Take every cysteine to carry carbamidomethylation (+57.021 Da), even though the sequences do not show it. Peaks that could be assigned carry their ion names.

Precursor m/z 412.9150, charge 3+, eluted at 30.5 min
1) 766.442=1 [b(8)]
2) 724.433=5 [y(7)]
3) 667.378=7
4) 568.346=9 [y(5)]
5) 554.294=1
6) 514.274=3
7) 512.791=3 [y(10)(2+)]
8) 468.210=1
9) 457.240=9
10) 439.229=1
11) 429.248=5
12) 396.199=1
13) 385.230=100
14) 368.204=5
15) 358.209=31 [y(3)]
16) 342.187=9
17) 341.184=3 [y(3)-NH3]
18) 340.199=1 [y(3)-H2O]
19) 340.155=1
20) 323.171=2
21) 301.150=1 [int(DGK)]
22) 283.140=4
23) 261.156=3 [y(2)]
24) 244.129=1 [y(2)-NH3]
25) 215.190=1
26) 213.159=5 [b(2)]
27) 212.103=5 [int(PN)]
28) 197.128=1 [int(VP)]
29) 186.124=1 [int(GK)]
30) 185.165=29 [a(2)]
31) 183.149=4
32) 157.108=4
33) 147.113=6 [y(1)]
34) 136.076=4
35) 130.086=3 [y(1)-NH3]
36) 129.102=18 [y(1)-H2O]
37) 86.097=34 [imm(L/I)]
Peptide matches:
1. LVDGKGVPIPNK (prob. 99%)
Modifications: none | Mass error: -0.5 ppm | Matched intensity: 50%

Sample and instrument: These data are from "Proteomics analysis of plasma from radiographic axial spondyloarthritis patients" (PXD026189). Sample source (organism): Homo sapiens. Plasma proteomics of biologic-naive axial spondyloarthritis patients before and during treatment with the TNF inhibitor adalimumab, sampled at baseline, day 3-5, week 2 and week 14. Patients were classified as responders or non-responders by ASAS20 at week 14 to find markers of treatment effect and response. Sample conditions: material: depleted plasma; treatment: adalimumab; clinical group: axial spondyloarthritis, non-responder. The proteins had been digested by trypsin. Data acquired on Q Exactive HF.